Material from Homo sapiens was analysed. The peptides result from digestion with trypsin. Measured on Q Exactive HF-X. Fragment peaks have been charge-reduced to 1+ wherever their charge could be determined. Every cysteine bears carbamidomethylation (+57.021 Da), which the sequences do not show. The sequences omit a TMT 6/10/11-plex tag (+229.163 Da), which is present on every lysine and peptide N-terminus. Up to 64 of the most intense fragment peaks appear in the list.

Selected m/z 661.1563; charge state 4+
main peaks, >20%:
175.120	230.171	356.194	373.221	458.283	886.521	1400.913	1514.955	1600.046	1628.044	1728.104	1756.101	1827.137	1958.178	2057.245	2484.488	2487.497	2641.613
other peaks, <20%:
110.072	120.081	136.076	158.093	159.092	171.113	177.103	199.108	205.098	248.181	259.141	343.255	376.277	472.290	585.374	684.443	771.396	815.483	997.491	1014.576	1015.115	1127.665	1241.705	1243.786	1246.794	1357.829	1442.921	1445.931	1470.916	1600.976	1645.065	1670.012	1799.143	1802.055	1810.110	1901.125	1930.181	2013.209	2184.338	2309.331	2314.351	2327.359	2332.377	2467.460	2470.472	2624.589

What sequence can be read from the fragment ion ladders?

Converting the precursor at m/z 661.1563 (4+) to neutral mass gives 2640.596 Da.

From a start of water plus a proton (19.018), the y ions read from the C-terminal end:
y1 175.120: +156.102 = R
y3 373.221: +198.101 = possibly P + T (order not shown)
y4 472.290: +99.069 = V
y5 585.374: +113.084 = L/I
y6 684.443: +99.069 = V
y7 815.483: +131.040 = M
y8 886.521: +71.038 = A
y9 1014.576: +128.055 = Q
y10 1127.665: +113.089 = L/I
y11 1241.705: +114.040 = N
y(n) 2184.338: +942.633 = an unassigned stretch
From the final y ion to the whole peptide (MH+): 457.27 = possibly D + L/I, or E + V, or M + P, or N + N, after taking off the terminal +229.16 (order not shown)

For the b series, read from the N-terminus and start from a proton (1.007):
b1 343.255: +342.248 = L/I with the terminal +229.16
b2 458.283: +115.028 = D
b(n) 1400.913: +942.630 = an unassigned stretch
b(n) 1514.955: +114.042 = N
b(n) 1628.044: +113.089 = L/I
b(n) 1756.101: +128.057 = Q
b(n) 1827.137: +71.036 = A
b(n) 1958.178: +131.041 = M
b(n) 2057.245: +99.067 = V

Putting the steps together: LD<gap 942.630>NLQAMVLV<gap 198.101>R. This is not a full sequence. Leu and Ile weigh the same, so both are written L.

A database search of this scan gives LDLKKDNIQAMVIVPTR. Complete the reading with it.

The gap of 942.630 is LK(tmt)K(tmt)D, calculated 942.627.
The gap of 198.101 is PT, calculated 198.100.
Its calculated mass is 2640.597 Da, and the precursor gives 2640.596.

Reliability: 99%
Annotated peaks: 158.093 (y1-NH3), 171.113 (internal PT-CO), 175.120 (y1), 199.108 (internal PT), 230.171 (whole tag), 259.141 (y2-NH3), 343.255 (b1), 356.194 (y3-NH3), 373.221 (y3), 458.283 (b2), 472.290 (y4), 585.374 (y5), 684.443 (y6), 815.483 (y7), 886.521 (y8), 1014.576 (y9), 1127.665 (y10), 1241.705 (y11), 1400.913 (b6), 1514.955 (b7), 1600.046 (a8), 1628.044 (b8), 1728.104 (a9), 1756.101 (b9), 1799.143 (a10), 1810.110 (b10-NH3), 1827.137 (b10), 1930.181 (a11), 1958.178 (b11), 2057.245 (b12), 2184.338 (y15), 2641.613 (parent)